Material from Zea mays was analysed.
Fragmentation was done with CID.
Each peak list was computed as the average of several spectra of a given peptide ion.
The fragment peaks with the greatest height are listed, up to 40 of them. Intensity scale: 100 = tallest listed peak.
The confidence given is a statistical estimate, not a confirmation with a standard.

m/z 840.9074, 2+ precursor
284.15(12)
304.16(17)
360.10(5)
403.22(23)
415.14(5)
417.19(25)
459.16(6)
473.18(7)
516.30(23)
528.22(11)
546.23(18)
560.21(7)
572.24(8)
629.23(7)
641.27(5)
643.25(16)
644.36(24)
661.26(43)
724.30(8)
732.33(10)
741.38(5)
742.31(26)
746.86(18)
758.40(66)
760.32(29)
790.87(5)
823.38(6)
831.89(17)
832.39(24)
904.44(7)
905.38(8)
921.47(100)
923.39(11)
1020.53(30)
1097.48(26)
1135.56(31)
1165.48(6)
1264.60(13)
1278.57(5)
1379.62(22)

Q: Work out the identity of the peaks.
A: {"304.16": "y(2) +ER", "403.22": "y(3) +V", "516.30": "y(4) +L", "644.36": "y(5) +Q", "758.40": "y(6) +N", "921.47": "y(7) +Y", "1020.53": "y(8) +V", "1135.56": "y(9) +D", "1264.60": "y(10) +E", "1379.62": "y(11) +D", "746.86": "y(12)++ +I", "417.19": "b(4)", "546.23": "b(5) +E", "661.26": "b(6) +D", "760.32": "b(7) +V", "923.39": "b(8) +Y", "1165.48": "b(10) +NQ", "1278.57": "b(11) +L", "741.38": "y(6)-NH3", "904.44": "y(7)-NH3", "284.15": "b(3)-H2O", "528.22": "b(5)-H2O", "643.25": "b(6)-H2O", "742.31": "b(7)-H2O", "905.38": "b(8)-H2O", "732.33": "a(7)", "831.89": "precursor-H2O++", "832.39": "precursor-NH3++", "360.10": "internal DED", "459.16": "internal DEDV", "473.18": "internal IDED"}

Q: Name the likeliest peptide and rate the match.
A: TSIDEDVYNQLVER
Est. probability: 0.99

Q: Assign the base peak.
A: Peak m/z 921.47 -> y(7): the last 7 residues (YNQLVER), charge 1+.